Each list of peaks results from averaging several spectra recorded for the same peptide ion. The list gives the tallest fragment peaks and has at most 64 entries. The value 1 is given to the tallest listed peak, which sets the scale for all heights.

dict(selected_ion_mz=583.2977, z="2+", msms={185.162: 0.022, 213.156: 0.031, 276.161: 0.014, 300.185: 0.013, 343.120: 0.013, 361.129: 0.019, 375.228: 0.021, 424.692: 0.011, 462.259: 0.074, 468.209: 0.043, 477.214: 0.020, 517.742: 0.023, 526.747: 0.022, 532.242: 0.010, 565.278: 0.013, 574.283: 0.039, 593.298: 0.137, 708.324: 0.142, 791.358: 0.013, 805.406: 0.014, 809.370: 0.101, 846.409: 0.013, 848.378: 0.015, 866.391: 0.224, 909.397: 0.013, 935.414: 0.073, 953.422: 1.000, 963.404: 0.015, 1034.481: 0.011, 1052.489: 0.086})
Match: LVSGTDMSVTR
Certainty: 99%
Elemental formula: C47H84N14O18S
Monoisotopic mass: 1164.5809 Da
Protein: L-lactate dehydrogenase (P29038)
Species: Zea mays
Peaks accounted for: a2 (185.162), b2 (213.156), y2 (276.161), b3 (300.185), internal-SGTD (361.129), y3 (375.228), y8-H2O++ (424.692), y4 (462.259), y9-H2O++ (468.209), y9++ (477.214), y10-H2O++ (517.742), y10++ (526.747), precursor-H2O++ (574.283), y5 (593.298), y6 (708.324), y7 (809.370), y8-H2O (848.378), y8 (866.391), y9-H2O (935.414), y9 (953.422), y10-H2O (1034.481), y10 (1052.489)

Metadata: The sample was taken from Zea mays. The fragmentation method was CID.